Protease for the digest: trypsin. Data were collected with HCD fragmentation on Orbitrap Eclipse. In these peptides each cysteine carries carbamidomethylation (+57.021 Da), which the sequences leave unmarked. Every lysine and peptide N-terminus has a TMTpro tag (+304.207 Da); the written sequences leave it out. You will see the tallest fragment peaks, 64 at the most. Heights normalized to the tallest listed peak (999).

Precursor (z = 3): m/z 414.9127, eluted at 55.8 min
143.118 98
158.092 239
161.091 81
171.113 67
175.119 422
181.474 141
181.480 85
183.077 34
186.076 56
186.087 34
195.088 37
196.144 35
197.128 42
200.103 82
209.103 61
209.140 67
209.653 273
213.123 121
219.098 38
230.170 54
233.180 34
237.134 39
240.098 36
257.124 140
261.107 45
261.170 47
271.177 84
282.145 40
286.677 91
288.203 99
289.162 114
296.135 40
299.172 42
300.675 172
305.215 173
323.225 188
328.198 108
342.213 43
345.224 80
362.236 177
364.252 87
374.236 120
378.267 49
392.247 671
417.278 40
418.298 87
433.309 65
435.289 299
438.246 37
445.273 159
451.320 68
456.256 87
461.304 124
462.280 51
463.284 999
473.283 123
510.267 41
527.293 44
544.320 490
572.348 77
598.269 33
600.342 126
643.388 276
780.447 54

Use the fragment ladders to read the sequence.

Precursor m/z 414.9127 at 3+ works out to 1241.716 Da neutral mass.

Stepping through the y ions from the C-terminus, beginning from water plus a proton (19.018):
y1 175.119: +156.101 = R
y2 288.203: +113.084 = L/I
y3 345.224: +57.021 = G
y4 473.283: +128.059 = Q
y5 544.320: +71.037 = A
y6 643.388: +99.068 = V
y7 780.447: +137.059 = H
From the last y ion to the intact peptide (MH+): 462.28 = tentatively A + S, or G + T, after taking off the terminal +304.21, order unknown

b series, read from the N-terminus, starting from a proton (1.007):
b1 392.247: +391.240 = S with the terminal +304.21
b2 463.284: +71.037 = A
b3 600.342: +137.058 = H

SAHVAQGLR is the matched peptide, and its calculated mass is 1241.717 Da. The steps do not tell L from I, so the letters chosen there are not shown by the ladders.

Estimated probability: 99%
Fragment assignments:
175.119  y1
288.203  y2
345.224  y3
473.283  y4
544.320  y5
643.388  y6
780.447  y7
392.247  b1
463.284  b2
600.342  b3
300.675  b3 2+
158.092  y1-NH3
271.177  y2-NH3
328.198  y3-NH3
456.256  y4-NH3
527.293  y5-NH3
445.273  b2-H2O
364.252  a1
435.289  a2
572.348  a3
143.118  internal-VA-CO
171.113  internal-VA
186.087  internal-QG
200.103  internal-AQ
209.103  internal-AH
209.140  internal-HV-CO
237.134  internal-HV
257.124  internal-AQG
299.172  internal-VAQ
305.215  cleaved tag